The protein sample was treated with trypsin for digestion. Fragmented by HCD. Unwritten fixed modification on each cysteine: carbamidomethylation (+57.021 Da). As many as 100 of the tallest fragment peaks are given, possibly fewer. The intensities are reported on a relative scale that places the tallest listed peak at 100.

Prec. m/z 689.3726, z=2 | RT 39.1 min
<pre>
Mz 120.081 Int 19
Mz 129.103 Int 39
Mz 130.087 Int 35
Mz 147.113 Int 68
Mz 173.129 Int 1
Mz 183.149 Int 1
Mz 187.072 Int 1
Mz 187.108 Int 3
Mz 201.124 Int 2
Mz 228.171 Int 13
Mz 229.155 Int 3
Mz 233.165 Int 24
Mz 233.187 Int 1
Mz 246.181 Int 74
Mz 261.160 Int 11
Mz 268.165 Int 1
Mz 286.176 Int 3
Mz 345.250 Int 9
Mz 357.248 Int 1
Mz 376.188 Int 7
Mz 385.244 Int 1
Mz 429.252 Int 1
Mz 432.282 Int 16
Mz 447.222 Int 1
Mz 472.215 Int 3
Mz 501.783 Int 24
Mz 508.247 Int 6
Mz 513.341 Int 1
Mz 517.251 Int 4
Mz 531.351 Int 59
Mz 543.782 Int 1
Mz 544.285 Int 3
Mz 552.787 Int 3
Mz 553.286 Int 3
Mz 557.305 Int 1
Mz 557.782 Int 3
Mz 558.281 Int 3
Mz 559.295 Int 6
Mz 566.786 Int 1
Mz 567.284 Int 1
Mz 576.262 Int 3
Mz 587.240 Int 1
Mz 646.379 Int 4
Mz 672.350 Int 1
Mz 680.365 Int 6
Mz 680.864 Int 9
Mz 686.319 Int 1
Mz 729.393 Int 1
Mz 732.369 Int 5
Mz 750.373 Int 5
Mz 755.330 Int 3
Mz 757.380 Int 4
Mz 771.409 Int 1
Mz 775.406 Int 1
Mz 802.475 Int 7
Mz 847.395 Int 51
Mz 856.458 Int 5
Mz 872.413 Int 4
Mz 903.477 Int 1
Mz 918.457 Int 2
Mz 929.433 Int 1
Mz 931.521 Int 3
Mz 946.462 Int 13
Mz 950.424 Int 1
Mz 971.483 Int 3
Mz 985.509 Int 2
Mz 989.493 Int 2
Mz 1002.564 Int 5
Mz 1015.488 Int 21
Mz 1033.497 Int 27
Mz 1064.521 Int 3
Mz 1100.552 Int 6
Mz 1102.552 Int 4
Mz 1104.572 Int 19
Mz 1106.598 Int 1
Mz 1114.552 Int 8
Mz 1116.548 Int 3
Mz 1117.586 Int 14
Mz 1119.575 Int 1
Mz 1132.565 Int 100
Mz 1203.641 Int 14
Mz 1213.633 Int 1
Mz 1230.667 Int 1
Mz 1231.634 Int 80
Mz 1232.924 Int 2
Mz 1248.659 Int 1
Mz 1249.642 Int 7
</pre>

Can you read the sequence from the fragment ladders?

Precursor m/z 689.3726, charge 2+, neutral mass 1376.731 Da.

In the y series, reading runs from the C-terminus and begins at water plus a proton (19.018):
y1 147.113: +128.095 = K
y2 246.181: +99.068 = V
y3 345.250: +99.069 = V
y4 432.282: +87.032 = S
y5 531.351: +99.069 = V
y6 646.379: +115.028 = D
y7 802.475: +156.096 = R
y8 931.521: +129.046 = E
y9 1002.564: +71.043 = A
y10 1117.586: +115.022 = D
y11 1230.667: +113.081 = L/I
Going from the last y ion to the whole peptide (MH+): 147.07 = F

b series (read from the N-terminus; start 1.007, a proton):
b2 261.160: +260.153 = a gap that fits F + L/I (order open)
b3 376.188: +115.028 = D
b4 447.222: +71.034 = A
b5 576.262: +129.040 = E
b6 732.369: +156.107 = R
b7 847.395: +115.026 = D
b8 946.462: +99.067 = V
b9 1033.497: +87.035 = S
b10 1132.565: +99.068 = V
b11 1231.634: +99.069 = V
MH+ less water exceeds the last b ion by 128.09, corresponding to K

The peptide comes out as FLDAERDVSVVK, calculated mass 1376.730 Da. Telling L from I takes more than these masses.

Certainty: 99%
Fragment matches: 120.08 (F immonium), 129.10 (y1-H2O), 130.09 (y1-NH3), 147.11 (y1), 187.07 (internal DA), 187.11 (internal VS), 228.17 (y2-H2O), 229.16 (y2-NH3), 233.17 (a2), 246.18 (y2), 261.16 (b2), 268.17 (internal VSV-H2O), 286.18 (internal VSV), 345.25 (y3), 376.19 (b3), 385.24 (internal VSVV), 432.28 (y4), 447.22 (b4), 472.22 (internal DAER), 501.78 (y9++), 508.25 (b9-H2O++), 513.34 (y5-H2O), 517.25 (b9++), 531.35 (y5), 557.78 (b10-H2O++), 558.28 (b10-H2O++ 13C), 559.30 (y10++), 566.79 (b10++), 567.28 (b10++ 13C), 576.26 (b5), 646.38 (y6), 680.37 (p-H2O++), 680.86 (p-NH3++), 732.37 (b6), 802.48 (y7), 847.40 (b7), 929.43 (b8-NH3), 931.52 (y8), 946.46 (b8), 1002.56 (y9), 1015.49 (b9-H2O), 1033.50 (b9), 1100.55 (y10-NH3), 1104.57 (a10), 1114.55 (b10-H2O), 1117.59 (y10), 1132.57 (b10), 1203.64 (a11), 1213.63 (b11-H2O), 1230.67 (y11), 1231.63 (b11)